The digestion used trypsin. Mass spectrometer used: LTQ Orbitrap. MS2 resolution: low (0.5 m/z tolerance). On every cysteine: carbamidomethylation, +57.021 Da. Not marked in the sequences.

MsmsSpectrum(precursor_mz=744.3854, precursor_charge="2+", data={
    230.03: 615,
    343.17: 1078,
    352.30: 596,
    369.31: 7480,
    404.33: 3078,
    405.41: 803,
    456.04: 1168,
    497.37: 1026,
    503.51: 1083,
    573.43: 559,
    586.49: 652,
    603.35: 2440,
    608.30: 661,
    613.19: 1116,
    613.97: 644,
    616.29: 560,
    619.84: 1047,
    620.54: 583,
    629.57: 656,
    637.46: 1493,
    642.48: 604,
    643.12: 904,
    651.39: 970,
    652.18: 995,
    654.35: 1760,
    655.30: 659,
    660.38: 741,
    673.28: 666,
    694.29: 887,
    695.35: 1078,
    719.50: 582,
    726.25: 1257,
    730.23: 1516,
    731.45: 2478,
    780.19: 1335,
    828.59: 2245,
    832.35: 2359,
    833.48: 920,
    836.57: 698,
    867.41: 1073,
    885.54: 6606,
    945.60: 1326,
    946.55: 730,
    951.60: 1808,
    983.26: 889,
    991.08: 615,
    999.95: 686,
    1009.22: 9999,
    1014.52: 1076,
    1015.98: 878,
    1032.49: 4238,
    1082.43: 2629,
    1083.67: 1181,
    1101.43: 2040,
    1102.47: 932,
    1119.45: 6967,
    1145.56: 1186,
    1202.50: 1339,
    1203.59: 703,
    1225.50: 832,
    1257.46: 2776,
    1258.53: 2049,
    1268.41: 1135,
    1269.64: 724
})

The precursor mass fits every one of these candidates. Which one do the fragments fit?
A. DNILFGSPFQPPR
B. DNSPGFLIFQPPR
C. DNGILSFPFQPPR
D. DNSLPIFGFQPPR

A
The b and y ion matches total 16 for A, 9 for B, 7 for C and 8 for D.

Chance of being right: 99%
Peak labels: y3 at 369.31; b10 at 1119.45; y8 at 885.54; y9 at 1032.49; b5 at 603.35; y7 at 828.59; b10-H2O at 1101.43; b7-NH3 at 730.23; y10 at 1145.56; b4 at 456.04; b3 at 343.17; y9-H2O at 1014.52; y8-H2O at 867.41; y4 at 497.37; b6 at 660.38; b5-NH3 at 586.49; b2 at 230.03; b6-H2O at 642.48; y3-NH3 at 352.30; y10++ at 573.43